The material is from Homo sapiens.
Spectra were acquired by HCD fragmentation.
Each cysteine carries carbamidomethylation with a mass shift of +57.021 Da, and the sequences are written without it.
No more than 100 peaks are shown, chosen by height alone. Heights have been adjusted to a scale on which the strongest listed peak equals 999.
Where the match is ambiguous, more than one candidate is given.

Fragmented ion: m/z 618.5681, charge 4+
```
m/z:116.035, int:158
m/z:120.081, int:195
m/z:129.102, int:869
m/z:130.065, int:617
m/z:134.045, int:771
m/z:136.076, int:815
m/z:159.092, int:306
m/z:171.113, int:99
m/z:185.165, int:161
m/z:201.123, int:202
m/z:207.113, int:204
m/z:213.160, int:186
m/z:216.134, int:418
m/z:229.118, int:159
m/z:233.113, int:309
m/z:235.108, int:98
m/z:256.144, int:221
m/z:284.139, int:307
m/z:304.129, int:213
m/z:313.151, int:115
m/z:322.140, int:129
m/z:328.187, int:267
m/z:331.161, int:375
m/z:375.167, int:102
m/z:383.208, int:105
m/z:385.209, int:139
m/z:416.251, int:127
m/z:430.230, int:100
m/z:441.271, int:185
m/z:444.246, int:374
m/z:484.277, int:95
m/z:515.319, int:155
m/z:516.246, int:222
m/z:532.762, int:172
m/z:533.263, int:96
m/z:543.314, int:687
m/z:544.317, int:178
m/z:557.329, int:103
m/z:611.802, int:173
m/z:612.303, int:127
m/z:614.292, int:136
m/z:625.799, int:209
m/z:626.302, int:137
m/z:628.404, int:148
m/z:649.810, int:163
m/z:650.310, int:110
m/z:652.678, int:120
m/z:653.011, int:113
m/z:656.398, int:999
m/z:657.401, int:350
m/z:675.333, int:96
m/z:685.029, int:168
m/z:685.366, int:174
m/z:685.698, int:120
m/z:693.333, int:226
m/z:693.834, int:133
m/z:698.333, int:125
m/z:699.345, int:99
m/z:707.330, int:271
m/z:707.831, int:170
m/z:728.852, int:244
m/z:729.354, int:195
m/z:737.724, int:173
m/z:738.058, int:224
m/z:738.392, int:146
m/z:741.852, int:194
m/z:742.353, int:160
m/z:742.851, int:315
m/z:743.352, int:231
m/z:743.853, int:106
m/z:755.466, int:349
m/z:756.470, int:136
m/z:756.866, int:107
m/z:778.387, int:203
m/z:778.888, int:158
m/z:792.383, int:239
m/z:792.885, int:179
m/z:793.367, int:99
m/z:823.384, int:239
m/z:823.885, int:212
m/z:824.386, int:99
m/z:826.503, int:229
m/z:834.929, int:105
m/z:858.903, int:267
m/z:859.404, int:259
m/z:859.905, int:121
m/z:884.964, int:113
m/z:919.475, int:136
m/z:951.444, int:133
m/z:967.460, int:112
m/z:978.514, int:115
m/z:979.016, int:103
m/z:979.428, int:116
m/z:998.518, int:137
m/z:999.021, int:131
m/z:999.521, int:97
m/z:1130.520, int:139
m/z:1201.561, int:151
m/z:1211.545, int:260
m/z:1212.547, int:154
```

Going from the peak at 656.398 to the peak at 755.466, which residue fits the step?
The gap equals 99.068 and corresponds to valine (V), which has a residue mass of 99.068.

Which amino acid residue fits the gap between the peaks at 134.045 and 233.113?
They sit 99.068 apart, and that matches valine (V) (residue mass 99.068).

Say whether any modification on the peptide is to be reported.
No, nothing to report.

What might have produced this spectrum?
SKDIVLVAYSALGSHREEPWVD
Estimated confidence: 0.99

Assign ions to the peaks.
116.035	y1-H2O
134.045	y1
136.076	imm Y
159.092	imm W
171.113	VA internal
185.165	IV-CO internal
201.123	DI-CO internal
207.113	AY-CO internal
213.160	IV internal
216.134	b2
229.118	DI internal
233.113	y2
235.108	AY internal
256.144	PW-CO internal
284.139	PW internal
304.129	AYS-H2O internal
313.151	b3-H2O
322.140	AYS internal
328.187	DIV internal
331.161	b3
383.208	PWV internal
416.251	a4
441.271	DIVL internal
444.246	b4
515.319	a5
516.246	y4
543.314	b5
544.317	b5+i
628.404	a6
652.678	b18³⁺
653.011	b18³⁺+i
656.398	b6
657.401	b6+i
685.029	b19³⁺
685.366	b19³⁺+i
685.698	b19³⁺+2i
698.333	y12²⁺
741.852	y13²⁺
742.353	y13²⁺+i
755.466	b7
756.470	b7+i
823.384	y14²⁺
823.885	y14²⁺+i
824.386	y14²⁺+2i
826.503	b8
858.903	y15²⁺
859.404	y15²⁺+i
859.905	y15²⁺+2i
978.514	b18²⁺
979.016	b18²⁺+i
1211.545	y10
1212.547	y10+i

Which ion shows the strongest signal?
m/z 656.398 represents b6, namely the first 6 residues (SKDIVL), charge 1+.